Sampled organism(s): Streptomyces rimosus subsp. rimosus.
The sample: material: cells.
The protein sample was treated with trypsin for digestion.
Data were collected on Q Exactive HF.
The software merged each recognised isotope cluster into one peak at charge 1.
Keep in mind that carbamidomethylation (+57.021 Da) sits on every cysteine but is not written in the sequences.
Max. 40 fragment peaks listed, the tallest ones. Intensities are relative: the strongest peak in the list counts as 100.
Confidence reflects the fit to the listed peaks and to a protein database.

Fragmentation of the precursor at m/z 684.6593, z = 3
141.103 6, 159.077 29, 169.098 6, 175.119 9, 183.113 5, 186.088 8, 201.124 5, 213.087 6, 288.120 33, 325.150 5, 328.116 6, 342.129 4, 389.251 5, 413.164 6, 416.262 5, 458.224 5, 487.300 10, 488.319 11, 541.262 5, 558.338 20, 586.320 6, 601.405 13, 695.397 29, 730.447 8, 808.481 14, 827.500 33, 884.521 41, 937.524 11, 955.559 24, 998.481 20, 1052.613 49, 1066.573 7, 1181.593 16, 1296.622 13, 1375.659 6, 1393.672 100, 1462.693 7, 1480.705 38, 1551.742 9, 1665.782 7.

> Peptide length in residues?
Length: 19 residues.

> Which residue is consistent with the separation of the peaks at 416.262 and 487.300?
Spacing 71.038 -> alanine (A), residue mass 71.037.

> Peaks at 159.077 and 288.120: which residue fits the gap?
Taking the difference yields 129.043, in agreement with glutamate (E), residue mass 129.043.

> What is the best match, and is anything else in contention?
SAEVNASPDDEELHAALQR (confidence 99%)

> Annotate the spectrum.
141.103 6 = ?, 159.077 29 = b2, 169.098 6 = ?, 175.119 9 = y1, 183.113 5 = ?, 186.088 8 = internal NA, 201.124 5 = ?, 213.087 6 = internal PD, 288.120 33 = b3, 325.150 5 = ?, 328.116 6 = internal PDD, 342.129 4 = ?, 389.251 5 = ?, 413.164 6 = ?, 416.262 5 = y3, 458.224 5 = ?, 487.300 10 = y4, 488.319 11 = ?, 541.262 5 = ?, 558.338 20 = y5, 586.320 6 = ?, 601.405 13 = ?, 695.397 29 = y6, 730.447 8 = ?, 808.481 14 = y7, 827.500 33 = ?, 884.521 41 = ?, 937.524 11 = y8, 955.559 24 = ?, 998.481 20 = ?, 1052.613 49 = ?, 1066.573 7 = y9, 1181.593 16 = y10, 1296.622 13 = y11, 1375.659 6 = y12-H2O, 1393.672 100 = y12, 1462.693 7 = y13-H2O, 1480.705 38 = y13, 1551.742 9 = y14, 1665.782 7 = y15.

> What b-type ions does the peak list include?
b2 and b3.

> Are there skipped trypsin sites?
None.

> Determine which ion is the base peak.
Ion: y12. m/z: 1393.672. Corresponds to the last 12 residues (PDDEELHAALQR), charge 1+.

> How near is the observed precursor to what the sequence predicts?
Against the calculated m/z of 684.6591, the error is +0.2 ppm.